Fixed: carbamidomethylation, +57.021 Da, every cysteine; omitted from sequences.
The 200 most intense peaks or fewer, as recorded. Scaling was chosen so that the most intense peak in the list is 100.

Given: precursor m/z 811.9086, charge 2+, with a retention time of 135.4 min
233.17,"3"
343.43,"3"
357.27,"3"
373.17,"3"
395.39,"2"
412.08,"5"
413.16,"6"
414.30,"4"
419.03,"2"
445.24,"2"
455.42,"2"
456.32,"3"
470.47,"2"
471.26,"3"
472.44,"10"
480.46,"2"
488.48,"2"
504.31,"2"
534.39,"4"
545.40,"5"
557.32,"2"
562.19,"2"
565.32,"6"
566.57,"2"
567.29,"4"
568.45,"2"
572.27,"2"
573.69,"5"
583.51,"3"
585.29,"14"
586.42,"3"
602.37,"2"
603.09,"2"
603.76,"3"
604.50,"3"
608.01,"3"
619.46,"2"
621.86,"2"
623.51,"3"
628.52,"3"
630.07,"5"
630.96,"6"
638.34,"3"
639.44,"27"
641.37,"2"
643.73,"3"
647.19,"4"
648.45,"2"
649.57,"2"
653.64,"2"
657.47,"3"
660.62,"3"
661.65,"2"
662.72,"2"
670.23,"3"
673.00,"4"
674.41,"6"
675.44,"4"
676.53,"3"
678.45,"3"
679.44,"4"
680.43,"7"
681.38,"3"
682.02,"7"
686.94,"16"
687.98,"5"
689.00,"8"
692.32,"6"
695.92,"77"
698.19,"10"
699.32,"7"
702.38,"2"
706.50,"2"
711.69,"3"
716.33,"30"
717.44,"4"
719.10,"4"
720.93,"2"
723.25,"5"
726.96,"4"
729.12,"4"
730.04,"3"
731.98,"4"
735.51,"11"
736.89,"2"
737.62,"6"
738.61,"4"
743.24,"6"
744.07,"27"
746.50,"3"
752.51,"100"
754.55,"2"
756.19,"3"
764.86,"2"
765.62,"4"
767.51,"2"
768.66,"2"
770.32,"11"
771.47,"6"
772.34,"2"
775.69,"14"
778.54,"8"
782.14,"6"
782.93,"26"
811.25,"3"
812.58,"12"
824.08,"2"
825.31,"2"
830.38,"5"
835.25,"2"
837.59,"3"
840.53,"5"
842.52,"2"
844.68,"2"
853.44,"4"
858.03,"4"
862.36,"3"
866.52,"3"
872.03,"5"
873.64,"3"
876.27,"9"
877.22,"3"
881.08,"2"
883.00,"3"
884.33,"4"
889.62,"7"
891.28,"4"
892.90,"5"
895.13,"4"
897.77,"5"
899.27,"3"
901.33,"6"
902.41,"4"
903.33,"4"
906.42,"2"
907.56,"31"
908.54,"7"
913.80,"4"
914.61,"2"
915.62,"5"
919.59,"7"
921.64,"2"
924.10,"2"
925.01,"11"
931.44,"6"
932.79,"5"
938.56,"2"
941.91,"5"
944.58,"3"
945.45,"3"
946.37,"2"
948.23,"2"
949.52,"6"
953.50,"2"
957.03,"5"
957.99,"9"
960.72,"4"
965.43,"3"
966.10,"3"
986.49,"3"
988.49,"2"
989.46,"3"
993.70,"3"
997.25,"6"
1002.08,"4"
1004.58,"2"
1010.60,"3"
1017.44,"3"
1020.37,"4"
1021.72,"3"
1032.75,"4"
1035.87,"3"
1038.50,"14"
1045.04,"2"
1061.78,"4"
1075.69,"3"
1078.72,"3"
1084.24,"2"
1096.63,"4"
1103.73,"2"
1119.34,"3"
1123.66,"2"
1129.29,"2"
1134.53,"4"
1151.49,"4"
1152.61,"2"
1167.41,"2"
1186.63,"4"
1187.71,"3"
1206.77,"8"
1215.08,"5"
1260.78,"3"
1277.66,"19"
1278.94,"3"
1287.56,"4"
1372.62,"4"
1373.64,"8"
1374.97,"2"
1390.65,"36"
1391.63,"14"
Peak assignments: b12 (1390.65), y8 (907.56), b6 (716.33), b11 (1277.66), b12+i (1391.63), b5 (585.29), y9 (1038.50), b12-NH3 (1373.64), b10 (1206.77), y8+i (908.54), b8 (931.44), y5 (545.40), b7 (830.38), b6+i (717.44), b5-H2O (567.29), b5+i (586.42), y2 (233.17), a5 (557.32)
Candidate sequences: {"DINELMNTFQALIT": "near certain"}
PTMs: none | Formula: C71H115N17O24S | Mass error: +0.3 ppm | Bonds covered: 8 of 13 | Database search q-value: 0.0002 | From protein: Intermembrane lipid transfer protein vps1302 (vps1302, O42926) | Location: 226-239 | Measured neutral mass: 1621.803 Da | Order not fixed by the main ion series: D1-L5, I13-T14

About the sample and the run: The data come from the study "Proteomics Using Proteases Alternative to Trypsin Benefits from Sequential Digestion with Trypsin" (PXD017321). Sample: Schizosaccharomyces pombe OY26. Conditions of this sample: strain: oy26; material: whole cell lysate; extract: in-gel digest with AspN. Proteolytic enzyme: Asp-N. MS instrument: LTQ Orbitrap Elite | fragmentation: CID. The fragment scans are low resolution (about ±0.5 m/z).